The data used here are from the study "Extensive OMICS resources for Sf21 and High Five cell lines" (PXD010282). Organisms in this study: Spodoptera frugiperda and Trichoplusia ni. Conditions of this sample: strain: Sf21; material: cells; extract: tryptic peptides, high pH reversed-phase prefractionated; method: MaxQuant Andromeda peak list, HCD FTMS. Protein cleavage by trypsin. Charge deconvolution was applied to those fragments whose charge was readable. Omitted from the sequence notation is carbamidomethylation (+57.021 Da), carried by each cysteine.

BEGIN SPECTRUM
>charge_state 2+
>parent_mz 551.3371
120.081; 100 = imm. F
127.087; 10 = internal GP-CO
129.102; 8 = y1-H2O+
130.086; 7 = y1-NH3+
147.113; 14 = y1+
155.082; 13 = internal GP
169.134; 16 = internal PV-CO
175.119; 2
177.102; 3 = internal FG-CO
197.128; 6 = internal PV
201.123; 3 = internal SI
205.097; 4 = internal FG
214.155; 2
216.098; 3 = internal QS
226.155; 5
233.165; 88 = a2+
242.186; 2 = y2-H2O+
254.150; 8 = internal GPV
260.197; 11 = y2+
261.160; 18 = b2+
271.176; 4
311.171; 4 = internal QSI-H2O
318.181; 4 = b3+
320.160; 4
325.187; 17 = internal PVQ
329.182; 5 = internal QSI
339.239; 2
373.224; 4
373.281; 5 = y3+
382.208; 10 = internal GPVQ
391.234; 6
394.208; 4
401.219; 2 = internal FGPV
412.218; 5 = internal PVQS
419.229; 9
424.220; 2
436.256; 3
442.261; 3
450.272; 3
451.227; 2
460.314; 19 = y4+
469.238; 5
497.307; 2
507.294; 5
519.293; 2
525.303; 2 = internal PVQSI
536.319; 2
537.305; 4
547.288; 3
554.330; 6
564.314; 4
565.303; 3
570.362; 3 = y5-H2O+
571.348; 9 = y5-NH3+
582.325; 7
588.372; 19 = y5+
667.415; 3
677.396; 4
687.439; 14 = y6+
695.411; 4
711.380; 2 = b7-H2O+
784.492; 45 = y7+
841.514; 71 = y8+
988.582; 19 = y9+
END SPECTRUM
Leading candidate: IFGPVQSILK (prob. 0.99)
Chemical formula: C53H88N12O13
Calculated monoisotopic mass: 1100.6594 Da
Error: +0.2 ppm
Bond coverage: 9 of 9
Order not shown by the fragments: none